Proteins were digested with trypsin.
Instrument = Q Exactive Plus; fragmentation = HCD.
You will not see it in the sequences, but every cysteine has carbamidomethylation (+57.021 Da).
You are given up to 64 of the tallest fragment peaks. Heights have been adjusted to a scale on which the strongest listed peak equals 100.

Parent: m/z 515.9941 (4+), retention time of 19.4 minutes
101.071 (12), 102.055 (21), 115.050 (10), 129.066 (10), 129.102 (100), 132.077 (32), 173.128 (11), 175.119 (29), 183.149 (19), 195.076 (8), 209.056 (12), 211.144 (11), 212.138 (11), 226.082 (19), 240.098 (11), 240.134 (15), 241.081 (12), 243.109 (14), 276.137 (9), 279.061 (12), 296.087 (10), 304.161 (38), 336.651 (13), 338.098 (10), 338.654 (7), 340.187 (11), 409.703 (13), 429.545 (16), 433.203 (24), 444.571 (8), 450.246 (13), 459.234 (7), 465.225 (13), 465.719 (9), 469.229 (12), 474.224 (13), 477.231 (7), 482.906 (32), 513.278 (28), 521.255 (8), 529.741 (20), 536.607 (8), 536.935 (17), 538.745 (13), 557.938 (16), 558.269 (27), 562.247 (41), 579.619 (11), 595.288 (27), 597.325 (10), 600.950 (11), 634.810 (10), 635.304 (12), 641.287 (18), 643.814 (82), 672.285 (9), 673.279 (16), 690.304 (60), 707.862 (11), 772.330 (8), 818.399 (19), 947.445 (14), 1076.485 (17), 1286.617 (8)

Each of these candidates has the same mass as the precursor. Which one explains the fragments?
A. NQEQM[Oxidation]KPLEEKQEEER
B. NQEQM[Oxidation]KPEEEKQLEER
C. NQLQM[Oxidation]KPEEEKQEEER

NQEQM[Oxidation]KPLEEKQEEER (A). For the b and y ions, the match counts are 18 for A, 10 for B and 12 for C.

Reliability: secure
Identified fragments: 175.119 y(1)+, 304.161 y(2)+, 433.203 y(3)+, 562.247 y(4)+, 690.304 y(5)+, 818.399 y(6)+, 409.703 y(6)++, 947.445 y(7)+, 474.224 y(7)++, 1076.485 y(8)+, 538.745 y(8)++, 595.288 y(9)++, 1286.617 y(10)+, 643.814 y(10)++, 429.545 y(10)+++, 707.862 y(11)++, 521.255 y(12)+++, 243.109 b(2)+, 673.279 y(5)-NH3+, 336.651 y(5)-H2O++, 529.741 y(8)-H2O++, 634.810 y(10)-H2O++, 635.304 y(10)-NH3++, 226.082 b(2)-NH3+, 183.149 int(PL-CO), 211.144 int(PL), 276.137 int(M[Oxidation]K), 340.187 int(PLE), 469.229 int(PLEE), 597.325 int(PLEEK), 101.071 Q immonium, 102.055 E immonium